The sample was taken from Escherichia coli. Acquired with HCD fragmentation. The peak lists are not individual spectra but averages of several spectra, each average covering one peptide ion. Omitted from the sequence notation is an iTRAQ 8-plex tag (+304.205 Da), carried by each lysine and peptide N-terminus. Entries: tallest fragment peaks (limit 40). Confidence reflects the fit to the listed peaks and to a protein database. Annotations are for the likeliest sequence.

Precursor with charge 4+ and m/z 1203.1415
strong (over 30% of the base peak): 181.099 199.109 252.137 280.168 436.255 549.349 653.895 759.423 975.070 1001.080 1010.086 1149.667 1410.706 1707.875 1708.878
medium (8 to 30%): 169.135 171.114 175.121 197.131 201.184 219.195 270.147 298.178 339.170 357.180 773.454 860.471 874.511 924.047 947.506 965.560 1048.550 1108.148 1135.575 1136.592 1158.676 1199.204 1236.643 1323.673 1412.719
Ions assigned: 175.121 (y1), 759.423 (y6), 860.471 (y7), 947.506 (y8), 1048.550 (y9), 1135.575 (y10), 1236.643 (y11), 1323.673 (y12), 1410.706 (y13), 1707.875 (y16), 436.255 (b1), 549.349 (b2), 653.895 (b6^2), 773.454 (b9^2), 874.511 (b11^2), 924.047 (b12^2), 1010.086 (b14^2), 1108.148 (b16^2), 1158.676 (b17^2), 965.560 (b13-H2O^2), 1001.080 (b14-H2O^2), 1149.667 (b17-H2O^2), 1199.204 (b18-H2O^2), 169.135 (internal-PV-CO), 171.114 (internal-PT-CO), 181.099 (internal-PT-H2O), 197.131 (internal-PV), 199.109 (internal-PT), 252.137 (internal-TAP-H2O), 270.147 (internal-TAP), 280.168 (internal-PVT-H2O), 298.178 (internal-PVT), 357.180 (internal-PTAS), 1136.592 (y10+i), 1708.878 (y16+i)
Proposed peptide: MLPNNKPAATTVTAPVTVPTASTTEPTVSSTSTSTPISTWR (0.99)
Modifications: only the fixed ones
Elemental formula: C195[13C]14H346N54[15N]2O70S
Monoisotopic mass: 4808.5367 Da
Bonds covered: 19 of 40
Order not fixed by the main ion series: P3-K6, P7-A9, T13-A14, P15-V16, V18-E25, P26-V28, P36-W40